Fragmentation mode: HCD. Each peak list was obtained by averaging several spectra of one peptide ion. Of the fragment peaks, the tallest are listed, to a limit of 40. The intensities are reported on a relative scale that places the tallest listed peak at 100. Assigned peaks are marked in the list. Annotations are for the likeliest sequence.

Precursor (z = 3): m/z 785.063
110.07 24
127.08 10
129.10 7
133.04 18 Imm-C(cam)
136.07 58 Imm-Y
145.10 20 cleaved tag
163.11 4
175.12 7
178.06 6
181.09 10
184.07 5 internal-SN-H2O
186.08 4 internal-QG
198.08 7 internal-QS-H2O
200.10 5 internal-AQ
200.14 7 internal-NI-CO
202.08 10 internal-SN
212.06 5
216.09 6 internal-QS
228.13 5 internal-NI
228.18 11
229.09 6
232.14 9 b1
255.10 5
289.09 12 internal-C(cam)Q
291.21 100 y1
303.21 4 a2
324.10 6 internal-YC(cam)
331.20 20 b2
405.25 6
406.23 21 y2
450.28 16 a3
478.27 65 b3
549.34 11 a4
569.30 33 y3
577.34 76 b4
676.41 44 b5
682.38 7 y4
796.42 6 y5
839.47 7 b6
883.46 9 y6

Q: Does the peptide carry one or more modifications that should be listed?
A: Affirmative: an iTRAQ 4-plex tag on the N-terminus, carbamidomethylation on C7 and an iTRAQ 4-plex tag on K18.

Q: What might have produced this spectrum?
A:
- (itraq4)-SVFVVYC(cam)QGSAQSNIYDK(itraq4) | 99%

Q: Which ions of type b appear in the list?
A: b1, b2, b3, b4, b5 and b6.

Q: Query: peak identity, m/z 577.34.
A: Identity of m/z 577.34: b4 - the first 4 residues (SVFV), charge 1+.